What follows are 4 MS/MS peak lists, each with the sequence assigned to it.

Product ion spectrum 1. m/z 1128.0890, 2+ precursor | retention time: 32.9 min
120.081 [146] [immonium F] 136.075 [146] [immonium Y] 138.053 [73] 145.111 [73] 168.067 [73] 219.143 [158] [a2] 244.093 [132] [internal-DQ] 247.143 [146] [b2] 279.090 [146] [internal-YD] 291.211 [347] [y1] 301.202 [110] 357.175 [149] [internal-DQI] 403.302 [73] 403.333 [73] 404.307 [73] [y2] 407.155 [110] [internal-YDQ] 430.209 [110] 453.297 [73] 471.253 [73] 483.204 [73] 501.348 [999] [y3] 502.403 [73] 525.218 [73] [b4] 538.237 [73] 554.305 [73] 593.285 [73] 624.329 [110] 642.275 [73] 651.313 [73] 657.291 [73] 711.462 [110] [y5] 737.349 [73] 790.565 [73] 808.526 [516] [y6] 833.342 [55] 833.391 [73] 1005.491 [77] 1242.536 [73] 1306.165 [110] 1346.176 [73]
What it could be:
- FVYDQISTGSFSDPPIPLK[iTRAQ4plex] (0.90)
Cleavages seen: 7 of 18; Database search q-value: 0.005; Taxon: Corchorus olitorius; Measured neutral mass: 2254.163 Da

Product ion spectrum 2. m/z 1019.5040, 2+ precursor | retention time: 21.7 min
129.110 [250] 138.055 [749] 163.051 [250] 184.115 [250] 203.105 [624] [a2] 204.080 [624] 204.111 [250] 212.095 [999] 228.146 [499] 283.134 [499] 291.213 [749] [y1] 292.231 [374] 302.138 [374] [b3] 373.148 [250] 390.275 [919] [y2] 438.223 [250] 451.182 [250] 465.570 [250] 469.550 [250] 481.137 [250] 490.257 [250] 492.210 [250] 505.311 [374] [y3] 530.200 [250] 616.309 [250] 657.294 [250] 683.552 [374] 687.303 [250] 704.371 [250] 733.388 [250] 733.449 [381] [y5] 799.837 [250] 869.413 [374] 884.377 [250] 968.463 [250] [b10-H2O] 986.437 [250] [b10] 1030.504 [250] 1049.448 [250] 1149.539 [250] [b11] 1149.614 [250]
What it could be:
- TEAPNLSTDGYGVIDDVK[iTRAQ4plex] (0.90)
Cleavages seen: 7 of 17; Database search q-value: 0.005; Measured neutral mass: 2036.993 Da

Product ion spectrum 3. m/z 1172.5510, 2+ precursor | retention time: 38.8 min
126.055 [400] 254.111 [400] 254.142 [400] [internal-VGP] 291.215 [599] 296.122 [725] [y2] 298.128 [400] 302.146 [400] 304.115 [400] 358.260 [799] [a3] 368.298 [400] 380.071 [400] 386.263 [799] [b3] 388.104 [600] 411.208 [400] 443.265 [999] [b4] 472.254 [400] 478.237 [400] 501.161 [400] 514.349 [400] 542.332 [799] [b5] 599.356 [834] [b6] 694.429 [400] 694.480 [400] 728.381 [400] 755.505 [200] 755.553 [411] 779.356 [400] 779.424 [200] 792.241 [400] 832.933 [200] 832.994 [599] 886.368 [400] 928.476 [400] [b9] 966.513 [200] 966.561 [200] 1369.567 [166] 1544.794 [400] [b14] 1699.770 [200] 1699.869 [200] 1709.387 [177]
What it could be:
- [iTRAQ4plex]-AAVGVGPMTWDDTVAAYAQNY (0.90)
Cleavages seen: 7 of 20; Taxon: Corchorus olitorius; Measured neutral mass: 2343.087 Da; Cleavage: one end was not made by the enzyme

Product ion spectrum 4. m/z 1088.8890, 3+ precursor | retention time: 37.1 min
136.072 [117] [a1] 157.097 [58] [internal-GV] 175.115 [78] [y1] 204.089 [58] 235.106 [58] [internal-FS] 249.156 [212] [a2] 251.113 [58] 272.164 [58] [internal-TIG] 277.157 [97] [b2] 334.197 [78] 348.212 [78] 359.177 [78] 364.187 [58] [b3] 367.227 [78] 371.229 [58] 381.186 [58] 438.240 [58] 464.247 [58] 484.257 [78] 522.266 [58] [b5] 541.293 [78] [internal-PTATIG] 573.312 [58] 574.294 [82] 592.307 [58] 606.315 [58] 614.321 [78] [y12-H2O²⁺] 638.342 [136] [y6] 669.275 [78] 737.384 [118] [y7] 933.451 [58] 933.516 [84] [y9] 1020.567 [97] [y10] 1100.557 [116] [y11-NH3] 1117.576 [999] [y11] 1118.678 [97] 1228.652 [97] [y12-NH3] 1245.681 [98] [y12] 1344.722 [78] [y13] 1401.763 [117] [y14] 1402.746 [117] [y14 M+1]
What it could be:
- YISSAPNPTATIGSGTTMLGVQPSPVVAAFSSR (0.90)
Cleavages seen: 12 of 32; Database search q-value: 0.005; Taxon: Corchorus olitorius; Measured neutral mass: 3263.645 Da

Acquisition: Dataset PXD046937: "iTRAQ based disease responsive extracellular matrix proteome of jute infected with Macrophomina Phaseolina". Source organism: Corchorus olitorius. For digestion, trypsin was used. MS/MS acquired on TripleTOF 6600.